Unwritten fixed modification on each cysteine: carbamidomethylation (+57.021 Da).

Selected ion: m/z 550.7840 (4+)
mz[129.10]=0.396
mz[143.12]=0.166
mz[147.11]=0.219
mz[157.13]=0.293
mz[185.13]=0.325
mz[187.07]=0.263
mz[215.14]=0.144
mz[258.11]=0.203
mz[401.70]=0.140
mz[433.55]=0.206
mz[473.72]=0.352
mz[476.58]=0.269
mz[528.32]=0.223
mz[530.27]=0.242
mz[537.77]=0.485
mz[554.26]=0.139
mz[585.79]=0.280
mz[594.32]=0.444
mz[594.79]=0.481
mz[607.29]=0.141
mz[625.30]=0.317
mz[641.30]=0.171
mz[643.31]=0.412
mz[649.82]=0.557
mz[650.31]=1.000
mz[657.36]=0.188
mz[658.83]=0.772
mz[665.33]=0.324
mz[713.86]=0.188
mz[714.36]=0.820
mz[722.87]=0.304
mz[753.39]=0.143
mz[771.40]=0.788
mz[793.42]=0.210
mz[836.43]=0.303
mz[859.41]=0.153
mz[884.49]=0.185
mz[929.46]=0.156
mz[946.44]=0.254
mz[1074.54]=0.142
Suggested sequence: KLAASGEGGLQELSGHFENQK (99%)
Intensity explained: 55%; Cleavages seen: 11 of 20; Protein: Drebrin (DBN1, Q16643); Protein's organism: Homo sapiens
Labelled peaks: 129.10 -> y1-H2O, 147.11 -> y1, 157.13 -> int(LA-CO), 185.13 -> int(LA), 187.07 -> int(GE), 258.11 -> int(QE), 401.70 -> y6^2, 473.72 -> y8^2, 528.32 -> b6, 530.27 -> y9^2, 585.79 -> y10-H2O^2, 594.79 -> y10^2, 649.82 -> y11-H2O^2, 650.31 -> y11-NH3^2, 657.36 -> b7, 665.33 -> y5, 753.39 -> b9-H2O, 771.40 -> b9, 859.41 -> y7, 884.49 -> b10, 946.44 -> y8

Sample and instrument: Sample source (organism): Homo sapiens. Peptide fragmentation: HCD.